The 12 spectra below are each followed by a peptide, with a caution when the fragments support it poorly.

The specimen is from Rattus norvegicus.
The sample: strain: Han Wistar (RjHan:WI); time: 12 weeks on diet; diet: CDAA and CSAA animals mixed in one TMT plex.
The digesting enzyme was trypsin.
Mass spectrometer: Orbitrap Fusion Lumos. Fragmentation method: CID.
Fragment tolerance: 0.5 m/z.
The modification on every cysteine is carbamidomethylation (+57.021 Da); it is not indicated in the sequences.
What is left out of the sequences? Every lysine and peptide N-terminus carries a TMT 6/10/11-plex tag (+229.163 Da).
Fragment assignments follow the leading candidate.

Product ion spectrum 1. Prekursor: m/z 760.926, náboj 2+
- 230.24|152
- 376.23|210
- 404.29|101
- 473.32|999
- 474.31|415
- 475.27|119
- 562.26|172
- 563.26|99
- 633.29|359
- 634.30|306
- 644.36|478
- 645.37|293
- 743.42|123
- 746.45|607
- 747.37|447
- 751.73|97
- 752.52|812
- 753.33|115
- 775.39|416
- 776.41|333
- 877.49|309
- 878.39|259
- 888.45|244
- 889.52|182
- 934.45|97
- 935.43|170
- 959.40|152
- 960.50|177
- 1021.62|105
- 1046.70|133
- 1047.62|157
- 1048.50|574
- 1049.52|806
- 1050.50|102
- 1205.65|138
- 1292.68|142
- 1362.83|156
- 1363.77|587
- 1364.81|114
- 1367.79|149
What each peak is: 376.23: y(1) or a(2) | 404.29: b(2) | 473.32: y(2) | 474.31: y(2) isotope | 475.27: b(3) | 562.26: b(4) | 633.29: b(5) | 644.36: y(4) | 746.45: b(6) | 751.73: precursor-H2O++ | 775.39: y(5) | 877.49: b(7) | 888.45: y(6) | 934.45: b(8) | 959.40: y(7) | 1046.70: y(8) | 1048.50: b(9)
Leading candidate: SSASAIMGNPK
Confidence in the match: very strong, 99%
Mods: only the fixed ones
Bond coverage: 8 of 10
Measured neutral mass: 1519.837 Da
Specificity: one end was not made by the enzyme
Order not fixed by the main ion series: S1-S2, P10-K11

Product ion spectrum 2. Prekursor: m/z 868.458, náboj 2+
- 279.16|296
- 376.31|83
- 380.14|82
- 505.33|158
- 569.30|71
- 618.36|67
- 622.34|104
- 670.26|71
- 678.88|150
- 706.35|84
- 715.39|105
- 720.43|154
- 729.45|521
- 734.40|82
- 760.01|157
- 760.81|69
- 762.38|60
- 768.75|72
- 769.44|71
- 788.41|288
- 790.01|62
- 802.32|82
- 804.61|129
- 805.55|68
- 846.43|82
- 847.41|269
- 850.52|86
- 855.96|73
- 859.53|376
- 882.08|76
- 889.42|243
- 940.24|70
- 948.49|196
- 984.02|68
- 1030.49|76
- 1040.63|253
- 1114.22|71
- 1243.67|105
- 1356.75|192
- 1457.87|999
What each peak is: 279.16: y(2) | 380.14: y(3) | 788.41: b(5) | 847.41: y(8) | 859.53: precursor-H2O++ | 889.42: b(6) | 948.49: y(9) | 1243.67: b(10) | 1356.75: b(11) | 1457.87: b(12)
Leading candidate: DQPAFTPSGILTPY
Confidence in the match: strong, 85%
Mods: only the fixed ones
Bond coverage: 5 of 13
Measured neutral mass: 1734.901 Da
Specificity: one end was not made by the enzyme
Order not fixed by the main ion series: D1-F5, P7-I10, P13-Y14

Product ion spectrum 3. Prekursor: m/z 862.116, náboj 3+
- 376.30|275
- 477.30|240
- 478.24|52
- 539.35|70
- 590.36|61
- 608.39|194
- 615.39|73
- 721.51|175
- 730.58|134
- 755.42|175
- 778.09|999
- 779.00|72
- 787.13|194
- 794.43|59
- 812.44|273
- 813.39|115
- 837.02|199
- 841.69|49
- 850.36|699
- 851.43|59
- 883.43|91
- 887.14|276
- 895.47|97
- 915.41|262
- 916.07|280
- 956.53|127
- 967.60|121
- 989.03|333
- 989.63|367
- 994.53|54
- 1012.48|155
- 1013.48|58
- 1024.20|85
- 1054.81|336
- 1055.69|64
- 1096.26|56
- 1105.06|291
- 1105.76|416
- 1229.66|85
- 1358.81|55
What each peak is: 376.30: y(1) | 477.30: y(2) | 478.24: y(2) isotope | 590.36: y(3)-H2O | 608.39: y(3) | 615.39: b(9)++ | 721.51: b(11)-H2O++ | 730.58: b(11)++ | 755.42: y(4) | 778.09: b(12)-H2O++ | 787.13: b(12)++ | 794.43: y(5)-H2O | 812.44: y(5) | 813.39: y(5) isotope | 883.43: y(6) | 887.14: b(14)++ | 915.41: b(15)++ | 956.53: b(7) | 989.03: b(16)++ | 994.53: y(7)-H2O | 1012.48: y(7) | 1013.48: y(7) isotope | 1054.81: b(17)++ | 1096.26: b(18)-H2O++ | 1105.06: b(18)++ | 1229.66: b(9) | 1358.81: b(10)
Leading candidate: ANALEEVCIETIEAGFMTK
Confidence in the match: very strong, 99%
Mods: only the fixed ones
Bond coverage: 11 of 18
Measured neutral mass: 2583.326 Da
Specificity: one end was not made by the enzyme
Order not fixed by the main ion series: A1-V7, C8-I9

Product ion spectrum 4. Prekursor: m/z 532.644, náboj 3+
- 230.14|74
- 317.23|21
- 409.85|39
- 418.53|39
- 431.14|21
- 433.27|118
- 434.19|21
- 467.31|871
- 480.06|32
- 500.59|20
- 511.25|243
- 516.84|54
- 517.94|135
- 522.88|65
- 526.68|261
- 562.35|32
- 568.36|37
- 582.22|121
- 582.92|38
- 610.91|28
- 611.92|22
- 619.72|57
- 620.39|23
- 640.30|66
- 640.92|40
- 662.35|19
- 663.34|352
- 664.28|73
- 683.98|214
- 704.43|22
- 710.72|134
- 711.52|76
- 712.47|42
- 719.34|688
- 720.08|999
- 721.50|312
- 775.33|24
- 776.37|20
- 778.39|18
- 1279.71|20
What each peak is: 317.23: b(1) | 409.85: b(4)++ | 433.27: y(2) | 434.19: y(2) isotope | 467.31: b(5)++ | 517.94: b(6)++ | 526.68: precursor-H2O+++ | 562.35: y(3) | 568.36: y(6)++ | 582.22: b(7)++ | 610.91: b(8)++ | 640.30: y(8)++ | 663.34: y(4) | 664.28: y(4) isotope | 778.39: y(5) | 1279.71: y(8)
Leading candidate: SGSKDTEGK
Confidence in the match: very strong, 99%
Mods: only the fixed ones
Bond coverage: 7 of 8
Measured neutral mass: 1594.910 Da
Specificity: one end was not made by the enzyme
Order not fixed by the main ion series: G2-S3

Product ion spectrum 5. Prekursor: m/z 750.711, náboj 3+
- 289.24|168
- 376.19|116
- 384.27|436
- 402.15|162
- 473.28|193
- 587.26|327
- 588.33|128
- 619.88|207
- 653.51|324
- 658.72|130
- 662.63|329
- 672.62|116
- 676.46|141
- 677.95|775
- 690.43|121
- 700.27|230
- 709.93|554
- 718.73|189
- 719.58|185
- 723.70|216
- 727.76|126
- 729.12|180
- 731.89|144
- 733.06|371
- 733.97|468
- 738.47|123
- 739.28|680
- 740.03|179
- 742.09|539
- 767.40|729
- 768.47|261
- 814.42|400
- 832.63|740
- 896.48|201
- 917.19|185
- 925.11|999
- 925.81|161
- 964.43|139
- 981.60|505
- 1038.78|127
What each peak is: 289.24: y(2) | 384.27: y(3)-H2O | 402.15: y(3) | 473.28: y(4) | 587.26: y(5) | 588.33: y(5) isotope | 653.51: b(11)-H2O++ | 662.63: b(11)++ | 672.62: y(12)++ | 700.27: y(6) | 709.93: b(12)-H2O++ | 718.73: b(12)++ | 814.42: y(7) | 832.63: b(14)++ | 925.11: b(16)++ | 981.60: b(17)++ | 1038.78: b(18)++
Leading candidate: LSGGM(ox)SEEDATLNLNAINR
Confidence in the match: strong, 90%
Mods: oxidation on M5
Bond coverage: 9 of 18
Organism: Rattus norvegicus
Measured neutral mass: 2249.111 Da
Specificity: one end was not made by the enzyme
Order not fixed by the main ion series: L1-E7, E8-T11

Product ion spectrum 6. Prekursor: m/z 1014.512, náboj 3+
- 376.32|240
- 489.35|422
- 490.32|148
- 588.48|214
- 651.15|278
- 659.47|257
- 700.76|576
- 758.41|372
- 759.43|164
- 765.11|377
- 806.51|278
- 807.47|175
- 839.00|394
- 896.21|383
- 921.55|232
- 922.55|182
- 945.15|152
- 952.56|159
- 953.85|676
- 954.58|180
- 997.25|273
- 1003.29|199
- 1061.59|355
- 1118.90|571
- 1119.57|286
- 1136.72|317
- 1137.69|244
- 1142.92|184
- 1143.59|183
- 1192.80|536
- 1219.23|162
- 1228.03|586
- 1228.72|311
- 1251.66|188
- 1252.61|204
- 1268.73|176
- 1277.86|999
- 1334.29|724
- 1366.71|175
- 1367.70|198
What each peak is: 376.32: y(1) | 489.35: y(2) | 490.32: y(2) isotope | 588.48: y(3) | 651.15: b(10)++ | 659.47: y(4) | 700.76: b(11)++ | 758.41: b(5) | 759.43: b(5) isotope | 765.11: b(12)++ | 806.51: y(5) | 807.47: y(5) isotope | 896.21: b(14)++ | 921.55: y(6) | 952.56: b(7) | 953.85: b(15)++ | 997.25: b(16)++ | 1118.90: b(18)++ | 1119.57: y(8)-NH3 | 1136.72: y(8) | 1137.69: y(8) isotope | 1142.92: y(18)++ | 1228.03: b(20)++ | 1251.66: y(9) | 1366.71: y(10)
Leading candidate: SIVNN(deam)GHSFNVEFDDSQDFAVLK
Confidence in the match: moderate, 80%
Alternative assignments: SIVN(deam)NGHSFNVEFDDSQDFAVLK (very weak, 10%)
Organism: Rattus norvegicus
Measured neutral mass: 3040.514 Da

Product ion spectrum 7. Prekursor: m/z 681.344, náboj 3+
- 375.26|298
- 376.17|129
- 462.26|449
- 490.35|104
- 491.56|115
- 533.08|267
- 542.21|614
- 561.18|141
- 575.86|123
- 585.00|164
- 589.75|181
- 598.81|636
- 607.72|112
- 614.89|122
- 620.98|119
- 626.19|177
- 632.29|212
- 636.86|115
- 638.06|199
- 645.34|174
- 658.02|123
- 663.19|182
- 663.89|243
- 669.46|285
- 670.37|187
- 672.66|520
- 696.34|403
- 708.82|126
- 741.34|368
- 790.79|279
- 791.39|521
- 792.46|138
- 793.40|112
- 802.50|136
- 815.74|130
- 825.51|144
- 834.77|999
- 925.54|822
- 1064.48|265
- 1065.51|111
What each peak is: 375.26: y(3) | 462.26: y(4) | 533.08: b(8)++ | 561.18: y(5) | 620.98: y(10)++ | 626.19: b(9)++ | 632.29: y(6) | 645.34: a(5) | 741.34: b(11)++ | 790.79: b(12)++ | 802.50: b(6) | 825.51: b(13)-H2O++ | 834.77: b(13)++ | 925.54: b(15)-H2O++ | 1064.48: b(8) | 1065.51: b(8) isotope
Leading candidate: IGSSVEFDWCAVSSIR
Confidence in the match: strong, 90%
Mods: only the fixed ones
Bond coverage: 7 of 15
Organism: Rattus norvegicus
Measured neutral mass: 2041.010 Da
Specificity: one end was not made by the enzyme
Order not fixed by the main ion series: I1-E6, F7-D8, S14-R16

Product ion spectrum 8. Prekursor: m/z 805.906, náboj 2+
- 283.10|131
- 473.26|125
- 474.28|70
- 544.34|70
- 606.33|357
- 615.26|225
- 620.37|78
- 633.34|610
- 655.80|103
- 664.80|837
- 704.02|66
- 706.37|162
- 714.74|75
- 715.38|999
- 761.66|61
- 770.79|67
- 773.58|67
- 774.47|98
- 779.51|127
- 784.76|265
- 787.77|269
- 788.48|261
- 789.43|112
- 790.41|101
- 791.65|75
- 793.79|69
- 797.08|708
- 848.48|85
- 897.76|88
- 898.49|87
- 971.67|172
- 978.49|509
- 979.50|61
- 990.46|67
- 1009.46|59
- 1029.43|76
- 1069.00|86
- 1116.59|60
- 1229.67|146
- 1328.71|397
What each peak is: 283.10: y(2) | 615.26: b(5)-H2O | 633.34: b(5) | 797.08: precursor-H2O++ | 978.49: y(9) | 979.50: y(9) isotope | 1029.43: b(9) | 1116.59: b(10) | 1229.67: b(11) | 1328.71: b(12)
Leading candidate: STGGTPPDSSLVTY
Confidence in the match: strong, 90%
Mods: only the fixed ones
Bond coverage: 5 of 13
Organism: Rattus norvegicus
Measured neutral mass: 1609.797 Da
Specificity: one end was not made by the enzyme
Order not fixed by the main ion series: S1-T5, P6-S9, T13-Y14

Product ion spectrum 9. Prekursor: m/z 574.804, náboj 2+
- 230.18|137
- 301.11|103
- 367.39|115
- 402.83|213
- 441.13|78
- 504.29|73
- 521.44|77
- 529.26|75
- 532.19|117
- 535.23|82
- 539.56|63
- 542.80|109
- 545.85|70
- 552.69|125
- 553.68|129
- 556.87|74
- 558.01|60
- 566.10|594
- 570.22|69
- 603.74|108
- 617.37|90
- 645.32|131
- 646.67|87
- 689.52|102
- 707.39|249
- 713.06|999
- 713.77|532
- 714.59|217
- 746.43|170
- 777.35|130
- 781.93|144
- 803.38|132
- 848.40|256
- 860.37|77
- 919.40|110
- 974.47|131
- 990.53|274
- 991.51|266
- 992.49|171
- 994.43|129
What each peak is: 301.11: b(1) | 532.19: b(3) | 566.10: precursor-H2O++ | 617.37: y(6) | 645.32: b(4) | 746.43: b(5) | 777.35: y(7) | 803.38: b(6) | 848.40: y(8) | 860.37: b(7) | 974.47: b(8)
Leading candidate: AACITGGNR
Confidence in the match: very strong, 99%
Mods: only the fixed ones
Bond coverage: 8 of 8
Organism: Rattus norvegicus
Measured neutral mass: 1147.593 Da
Specificity: one end was not made by the enzyme
Order not fixed by the main ion series: none

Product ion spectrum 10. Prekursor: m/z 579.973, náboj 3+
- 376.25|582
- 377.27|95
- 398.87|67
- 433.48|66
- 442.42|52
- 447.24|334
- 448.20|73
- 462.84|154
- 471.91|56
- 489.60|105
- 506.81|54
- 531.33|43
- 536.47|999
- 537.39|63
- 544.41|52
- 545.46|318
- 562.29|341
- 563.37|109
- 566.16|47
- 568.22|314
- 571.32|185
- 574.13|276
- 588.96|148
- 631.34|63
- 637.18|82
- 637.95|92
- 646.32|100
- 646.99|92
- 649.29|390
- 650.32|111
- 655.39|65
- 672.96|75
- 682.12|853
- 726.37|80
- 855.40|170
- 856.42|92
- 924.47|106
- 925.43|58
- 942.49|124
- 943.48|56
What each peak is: 376.25: y(1) | 377.27: y(1) isotope | 398.87: y(5)++ | 442.42: y(6)++ | 447.24: y(2) | 448.20: y(2) isotope | 462.84: b(6)-H2O++ | 471.91: b(6)++ | 506.81: y(7)++ | 536.47: b(7)-H2O++ | 545.46: b(7)++ | 562.29: y(3) | 563.37: y(3) isotope | 574.13: precursor-H2O+++ | 588.96: b(8)++ | 631.34: y(4)-H2O | 637.18: b(9)-H2O++ or b(3)-H2O | 646.32: b(9)++ | 649.29: y(4) | 650.32: y(4) isotope | 655.39: b(3) | 672.96: b(10)-H2O++ | 682.12: b(10)++ | 726.37: b(4) | 855.40: b(5) | 856.42: b(5) isotope | 924.47: b(6)-H2O | 925.43: b(6)-H2O isotope | 942.49: b(6) | 943.48: b(6) isotope
Leading candidate: YYVAESFSDAK
Confidence in the match: very strong, 99%
Mods: only the fixed ones
Bond coverage: 8 of 10
Organism: Rattus norvegicus
Measured neutral mass: 1736.897 Da
Specificity: one end was not made by the enzyme
Order not fixed by the main ion series: Y1-V3

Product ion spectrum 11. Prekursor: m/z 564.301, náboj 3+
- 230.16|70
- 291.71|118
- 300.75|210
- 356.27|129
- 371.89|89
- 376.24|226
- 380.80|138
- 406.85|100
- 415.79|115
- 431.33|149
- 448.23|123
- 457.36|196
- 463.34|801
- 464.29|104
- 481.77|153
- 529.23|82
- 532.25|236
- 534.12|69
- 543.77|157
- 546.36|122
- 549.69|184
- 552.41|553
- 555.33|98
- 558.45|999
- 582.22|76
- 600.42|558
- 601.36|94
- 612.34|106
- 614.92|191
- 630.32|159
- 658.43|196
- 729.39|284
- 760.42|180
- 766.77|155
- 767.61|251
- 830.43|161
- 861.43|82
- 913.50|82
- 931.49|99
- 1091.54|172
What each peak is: 300.75: y(3)++ | 356.27: b(5)-H2O++ | 376.24: y(1) | 380.80: y(4)++ | 406.85: b(6)-H2O++ | 415.79: b(6)++ | 431.33: y(5)++ | 457.36: b(7)-H2O++ | 463.34: y(2) | 464.29: y(2) isotope | 481.77: y(6)++ | 529.23: b(3) | 546.36: b(8)++ | 558.45: precursor-H2O+++ | 600.42: y(3) | 601.36: y(3) isotope | 612.34: b(4)-H2O | 614.92: b(9)++ | 630.32: b(4) | 658.43: b(10)++ | 729.39: b(5) | 760.42: y(4) | 830.43: b(6) | 861.43: y(5) | 913.50: b(7)-H2O | 931.49: b(7) | 1091.54: b(8)
Leading candidate: NNATVTTCHSK
Confidence in the match: very strong, 99%
Mods: only the fixed ones
Bond coverage: 8 of 10
Measured neutral mass: 1689.881 Da
Specificity: one end was not made by the enzyme
Order not fixed by the main ion series: N1-A3

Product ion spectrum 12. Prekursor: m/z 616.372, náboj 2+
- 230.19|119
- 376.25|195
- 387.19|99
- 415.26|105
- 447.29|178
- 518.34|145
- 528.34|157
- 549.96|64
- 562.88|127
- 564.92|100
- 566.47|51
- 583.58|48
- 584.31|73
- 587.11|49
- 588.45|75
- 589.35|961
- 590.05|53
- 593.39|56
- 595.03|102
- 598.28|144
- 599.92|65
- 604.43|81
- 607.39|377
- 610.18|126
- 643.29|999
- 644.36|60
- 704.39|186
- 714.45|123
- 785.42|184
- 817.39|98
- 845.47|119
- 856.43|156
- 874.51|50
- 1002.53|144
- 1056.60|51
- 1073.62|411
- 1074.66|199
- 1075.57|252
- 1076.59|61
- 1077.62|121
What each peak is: 376.25: y(1) | 387.19: a(3) | 415.26: b(3) | 447.29: y(2) | 518.34: y(3) | 528.34: b(4) | 589.35: y(4) | 607.39: precursor-H2O++ | 643.29: b(5) | 644.36: b(5) isotope | 704.39: y(5) | 714.45: b(6) | 785.42: b(7) | 817.39: y(6) | 856.43: b(8)
Leading candidate: GGALDAAAK
Confidence in the match: very strong, 99%
Mods: only the fixed ones
Bond coverage: 6 of 8
Organism: Rattus norvegicus
Measured neutral mass: 1230.729 Da
Specificity: one end was not made by the enzyme
Order not fixed by the main ion series: G1-A3